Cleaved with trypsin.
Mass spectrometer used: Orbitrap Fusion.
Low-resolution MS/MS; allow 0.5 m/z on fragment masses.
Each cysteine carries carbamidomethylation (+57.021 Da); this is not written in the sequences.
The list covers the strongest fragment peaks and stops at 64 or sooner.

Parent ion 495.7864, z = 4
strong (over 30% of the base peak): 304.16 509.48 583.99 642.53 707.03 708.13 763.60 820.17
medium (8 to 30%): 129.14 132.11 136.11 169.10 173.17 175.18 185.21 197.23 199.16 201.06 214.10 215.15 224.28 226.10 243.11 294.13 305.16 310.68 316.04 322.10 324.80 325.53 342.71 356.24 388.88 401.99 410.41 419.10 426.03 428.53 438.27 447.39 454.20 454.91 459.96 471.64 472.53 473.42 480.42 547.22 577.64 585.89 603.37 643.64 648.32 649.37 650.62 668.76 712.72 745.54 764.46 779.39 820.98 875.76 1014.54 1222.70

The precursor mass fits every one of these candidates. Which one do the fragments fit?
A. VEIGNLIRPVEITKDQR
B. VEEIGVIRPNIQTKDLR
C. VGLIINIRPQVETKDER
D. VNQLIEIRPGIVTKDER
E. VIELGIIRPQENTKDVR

Choice D (VNQLIEIRPGIVTKDER). Matched ions (b and y): 3 for A, 2 for B, 8 for C, 17 for D and 9 for E.

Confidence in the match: very high
Fragment matches: y1 = 175.18 | b2 = 214.10 | y2 = 304.16 | y5^2 = 324.80 | y3 = 419.10 | b4-NH3 = 438.27 | y13^3 = 509.48 | y4 = 547.22 | y10^2 = 585.89 | y11^2 = 642.53 | y5 = 648.32 | y5 iso1 = 649.37 | y12^2 = 707.03 | y13^2 = 763.60 | y14^2 = 820.17 | y9 = 1014.54